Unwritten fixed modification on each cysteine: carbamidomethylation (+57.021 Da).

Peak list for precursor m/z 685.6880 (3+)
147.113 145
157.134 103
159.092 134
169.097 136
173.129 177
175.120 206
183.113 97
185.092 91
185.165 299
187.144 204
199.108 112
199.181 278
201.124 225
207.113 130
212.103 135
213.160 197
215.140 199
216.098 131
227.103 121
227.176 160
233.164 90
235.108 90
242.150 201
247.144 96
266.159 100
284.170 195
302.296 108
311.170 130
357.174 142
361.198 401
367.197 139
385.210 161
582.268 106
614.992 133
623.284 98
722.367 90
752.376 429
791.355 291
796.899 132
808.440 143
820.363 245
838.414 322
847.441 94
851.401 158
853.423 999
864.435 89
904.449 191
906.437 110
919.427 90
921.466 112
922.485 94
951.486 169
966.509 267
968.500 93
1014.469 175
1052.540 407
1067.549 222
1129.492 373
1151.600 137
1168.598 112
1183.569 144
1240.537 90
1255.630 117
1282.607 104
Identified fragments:
ion	m/z
y1	147.113
y2	284.170
y6	838.414
y7	951.486
y8	1052.540
y9	1151.600
b2	169.097
b7	791.355
b8	904.449
y2-H2O	266.159
Peptide call: APYTTEQIVTIYDYLHK
Assignment confidence: confident
Lower-ranked matches: nothing close
Mods: none; Elemental formula: C96H143N21O29; Intensity explained: 18%; Backbone bonds with an ion: 8 of 16; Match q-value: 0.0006; Measured neutral mass: 2054.042 Da; Stretches of unproven order: A1-P2, Y3-Q7, Y12-L15

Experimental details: Proteolysis was carried out with trypsin.